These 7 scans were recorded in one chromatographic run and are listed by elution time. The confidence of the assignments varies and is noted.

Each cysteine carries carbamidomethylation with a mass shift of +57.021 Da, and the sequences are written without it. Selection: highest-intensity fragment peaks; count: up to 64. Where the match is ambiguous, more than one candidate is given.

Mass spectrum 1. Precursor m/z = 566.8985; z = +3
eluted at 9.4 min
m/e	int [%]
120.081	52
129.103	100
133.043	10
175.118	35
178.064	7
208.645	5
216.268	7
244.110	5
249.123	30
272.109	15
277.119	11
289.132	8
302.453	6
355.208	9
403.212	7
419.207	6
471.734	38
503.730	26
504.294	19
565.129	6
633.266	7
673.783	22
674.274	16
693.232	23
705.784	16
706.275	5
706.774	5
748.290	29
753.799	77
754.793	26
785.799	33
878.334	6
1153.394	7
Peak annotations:
  175.118 y1
  403.212 y3
  503.730 y8 2+
  705.784 y11 2+
  785.799 y12 2+
  289.132 b2
  693.232 b5
  471.734 y8-CH4SO 2+
  673.783 y11-CH4SO 2+
  753.799 y12-CH4SO 2+
  272.109 b2-NH3
  133.043 Imm-C(cam)
Assignment: KCCEDGM[+15.9949]RENPMR
Estimated confidence: 55%
Competing matches: KCCEDGMRENPM[+15.9949]R 35%
The site of the modification is ambiguous.
Source protein: Complement C3 (C3, P01024)
Measured neutral mass: 1697.674 Da

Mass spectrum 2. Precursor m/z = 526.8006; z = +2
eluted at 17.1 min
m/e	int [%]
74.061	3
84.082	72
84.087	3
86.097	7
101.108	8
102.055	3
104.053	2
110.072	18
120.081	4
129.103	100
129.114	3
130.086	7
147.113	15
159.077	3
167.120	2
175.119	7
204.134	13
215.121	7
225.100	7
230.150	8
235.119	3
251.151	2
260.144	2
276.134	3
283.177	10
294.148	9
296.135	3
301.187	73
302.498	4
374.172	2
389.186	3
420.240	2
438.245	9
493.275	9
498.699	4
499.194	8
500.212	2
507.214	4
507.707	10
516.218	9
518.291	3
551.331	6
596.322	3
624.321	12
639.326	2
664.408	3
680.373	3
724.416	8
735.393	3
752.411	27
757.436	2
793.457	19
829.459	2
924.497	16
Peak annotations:
  147.113 y1
  204.134 y2
  301.187 y3
  438.245 y4
  551.331 y5
  664.408 y6
  793.457 y7
  924.497 y8
  260.144 b2
  389.186 b3
  752.411 b6
  129.103 y1-H2O
  130.086 y1-NH3
  283.177 y3-H2O
  735.393 b6-NH3
  101.108 a1
  724.416 a6
  518.291 parent-NH3 2+
  235.119 internal-HP
  251.151 internal-LH
  374.172 internal-MEI
  493.275 internal-EILH
  84.082 Imm-K-NH3
  86.097 Imm-L/I
  102.055 Imm-E
  104.053 Imm-M
  110.072 Imm-H
Assignment: KMEILHPGK
Estimated confidence: 99%
PTMs: none
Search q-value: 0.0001
Source protein: Complement component C6 (C6, P13671)
Measured neutral mass: 1051.587 Da
Order not fixed by the main ion series: none

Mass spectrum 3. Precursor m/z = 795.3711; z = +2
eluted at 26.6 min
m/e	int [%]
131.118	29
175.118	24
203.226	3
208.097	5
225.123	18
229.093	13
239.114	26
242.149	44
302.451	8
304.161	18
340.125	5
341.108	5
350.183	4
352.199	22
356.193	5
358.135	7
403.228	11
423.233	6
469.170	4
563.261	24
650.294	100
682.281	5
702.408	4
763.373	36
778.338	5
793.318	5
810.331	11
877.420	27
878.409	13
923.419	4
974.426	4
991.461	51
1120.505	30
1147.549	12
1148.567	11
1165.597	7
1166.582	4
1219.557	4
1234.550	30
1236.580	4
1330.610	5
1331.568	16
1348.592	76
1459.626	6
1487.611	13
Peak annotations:
  175.118 y1
  304.161 y2
  403.228 y3
  563.261 y4
  650.294 y5
  763.373 y6
  877.420 y7
  991.461 y8
  1120.505 y9
  1234.550 y10
  1348.592 y11
  242.149 b2
  356.193 b3
  974.426 y8-NH3
  1331.568 y11-NH3
  1459.626 y12-NH3
  225.123 b2-NH3
  810.331 b7-NH3
  923.419 b8-NH3
  229.093 internal-NN
  340.125 internal-NNE-H2O
  358.135 internal-NNE
Assignment: LQNNENNISCVER
Estimated confidence: 99%
PTMs: only the fixed ones
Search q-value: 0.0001
Measured neutral mass: 1588.728 Da
Order not fixed by the main ion series: L1-Q2

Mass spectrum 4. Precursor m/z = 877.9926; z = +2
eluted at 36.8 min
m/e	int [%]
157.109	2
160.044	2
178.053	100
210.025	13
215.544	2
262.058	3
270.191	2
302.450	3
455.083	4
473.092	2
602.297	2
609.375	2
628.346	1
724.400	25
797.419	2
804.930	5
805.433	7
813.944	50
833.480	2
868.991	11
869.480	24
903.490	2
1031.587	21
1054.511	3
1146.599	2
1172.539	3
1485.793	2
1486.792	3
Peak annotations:
  1031.587 y10
  1146.599 y11
  1485.793 y14
  270.191 b2
  609.375 b5
  724.400 b6
  1054.511 b10
  804.930 b15 2+
  868.991 parent-H2O 2+
  869.480 parent-NH3 2+
  805.433 b15 2+ M+1
  1486.792 y14 M+1
Assignment: RIPIEDGSGEVVLSRK
Estimated confidence: 90%
PTMs: none
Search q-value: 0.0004
Source protein: Complement C3 (C3, P01024)
Measured neutral mass: 1753.971 Da
Order not fixed by the main ion series: R1-I2, P3-E5, G7-E10, V11-R15

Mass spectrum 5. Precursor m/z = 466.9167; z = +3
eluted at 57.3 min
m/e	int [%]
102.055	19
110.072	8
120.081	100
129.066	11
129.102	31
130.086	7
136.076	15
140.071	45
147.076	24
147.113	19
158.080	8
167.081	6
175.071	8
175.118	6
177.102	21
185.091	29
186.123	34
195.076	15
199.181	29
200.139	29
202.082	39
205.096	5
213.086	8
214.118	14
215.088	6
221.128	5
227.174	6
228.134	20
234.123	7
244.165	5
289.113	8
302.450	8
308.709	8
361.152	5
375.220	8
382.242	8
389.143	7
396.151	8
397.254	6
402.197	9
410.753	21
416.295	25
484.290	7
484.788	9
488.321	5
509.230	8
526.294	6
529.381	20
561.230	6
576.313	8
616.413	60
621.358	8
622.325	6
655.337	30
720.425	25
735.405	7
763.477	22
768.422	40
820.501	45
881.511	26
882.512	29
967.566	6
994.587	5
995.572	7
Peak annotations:
  147.113 y1
  416.295 y3
  529.381 y4
  616.413 y5
  308.709 y5 2+
  763.477 y6
  382.242 y6 2+
  820.501 y7
  410.753 y7 2+
  967.566 y8
  484.290 y8 2+
  129.102 y1-H2O
  130.086 y1-NH3
  200.139 y3-NH3 2+
  576.313 y10-NH3 2+
  213.086 b2-H2O
  561.230 b5-H2O
  102.055 a1
  120.081 Imm-F
  484.788 y8 2+ M+1
Assignment: ETSNFGFSLLRK
Estimated confidence: 99%
PTMs: none
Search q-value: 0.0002
Source protein: Protein Z-dependent protease inhibitor (SERPINA10, Q9UK55)
Measured neutral mass: 1397.728 Da
Order not fixed by the main ion series: E1-N4, L10-R11

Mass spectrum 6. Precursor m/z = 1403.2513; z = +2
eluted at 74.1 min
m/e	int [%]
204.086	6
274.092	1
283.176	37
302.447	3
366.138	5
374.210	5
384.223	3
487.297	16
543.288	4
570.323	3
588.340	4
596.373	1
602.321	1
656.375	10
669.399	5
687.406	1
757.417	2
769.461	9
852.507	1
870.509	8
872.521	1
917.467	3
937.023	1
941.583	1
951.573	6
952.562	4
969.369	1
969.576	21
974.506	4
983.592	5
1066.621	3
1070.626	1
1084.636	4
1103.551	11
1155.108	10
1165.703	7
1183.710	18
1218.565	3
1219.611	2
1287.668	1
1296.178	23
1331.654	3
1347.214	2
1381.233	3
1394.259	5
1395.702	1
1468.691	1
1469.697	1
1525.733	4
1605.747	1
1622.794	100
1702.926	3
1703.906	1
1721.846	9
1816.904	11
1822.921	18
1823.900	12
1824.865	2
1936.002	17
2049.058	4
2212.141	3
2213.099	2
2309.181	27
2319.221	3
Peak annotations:
  374.210 y3
  487.297 y4
  602.321 y5
  974.506 y8
  1103.551 y9
  1218.565 y10
  1331.654 y11
  1525.733 y13
  1622.794 y14
  1721.846 y15
  1822.921 y16
  1936.002 y17
  2049.058 y18
  2212.141 y19
  2309.181 y20
  1155.108 y20 2+
  1296.178 y23 2+
  757.417 b7
  870.509 b8
  983.592 b9
  1084.636 b10
  1183.710 b11
  669.399 b13 2+
  1702.926 b16
  2319.221 b21
  1605.747 y14-NH3
  1287.668 y23-NH3 2+
  852.507 b8-H2O
  1066.621 b10-H2O
  1165.703 b11-H2O
  1394.259 parent-H2O 2+
  283.176 internal-PGK
  384.223 internal-TPGK
  543.288 internal-PGKPY
  588.340 internal-PYILT
  656.375 internal-PGKPYI
  687.406 internal-PYILTV
Assignment: ITPGKPYILTVPGHLDEMQLDIQAR
Estimated confidence: 99%
PTMs: none
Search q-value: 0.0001
Measured neutral mass: 2804.488 Da
Order not fixed by the main ion series: I1-T2, P3-K5, M18-L20, Q23-R25

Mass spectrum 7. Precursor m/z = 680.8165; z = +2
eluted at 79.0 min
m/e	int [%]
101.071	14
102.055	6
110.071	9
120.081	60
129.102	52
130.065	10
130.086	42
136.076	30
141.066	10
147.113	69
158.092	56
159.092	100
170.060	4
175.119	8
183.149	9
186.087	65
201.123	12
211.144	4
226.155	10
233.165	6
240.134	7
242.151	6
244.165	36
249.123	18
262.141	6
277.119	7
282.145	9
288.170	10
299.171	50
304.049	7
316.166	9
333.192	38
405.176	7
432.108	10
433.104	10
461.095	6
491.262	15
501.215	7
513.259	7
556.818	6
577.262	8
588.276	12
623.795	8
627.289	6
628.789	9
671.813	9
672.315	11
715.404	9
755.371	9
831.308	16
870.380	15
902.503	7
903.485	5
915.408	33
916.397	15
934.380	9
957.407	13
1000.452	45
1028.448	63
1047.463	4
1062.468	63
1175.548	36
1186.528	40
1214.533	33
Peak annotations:
  175.119 y1
  1062.468 y9
  1175.548 y10
  588.276 y10 2+
  186.087 b2
  299.171 b3
  957.407 b9
  282.145 b3-NH3
  101.071 a1
  158.092 a2
  671.813 parent-H2O 2+
  110.071 Imm-H
  672.315 parent-H2O 2+ M+1
Assignment: QGLSHTADM[+15.9949]QTR
Estimated confidence: 90%
PTMs: oxidation on M9
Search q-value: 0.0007
Source protein: Phospholipid-transporting ATPase IB (ATP8A2, Q9NTI2)
Measured neutral mass: 1359.618 Da
Order not fixed by the main ion series: Q1-G2, S4-M9, Q10-T11

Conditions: The material is from Homo sapiens. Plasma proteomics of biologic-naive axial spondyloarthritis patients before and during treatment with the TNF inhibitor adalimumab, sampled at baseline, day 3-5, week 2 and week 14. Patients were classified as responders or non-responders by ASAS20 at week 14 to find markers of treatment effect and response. The sample: material: depleted plasma; treatment: adalimumab; clinical group: axial spondyloarthritis, non-responder. Cleavage enzyme: trypsin. Data acquired on Q Exactive HF.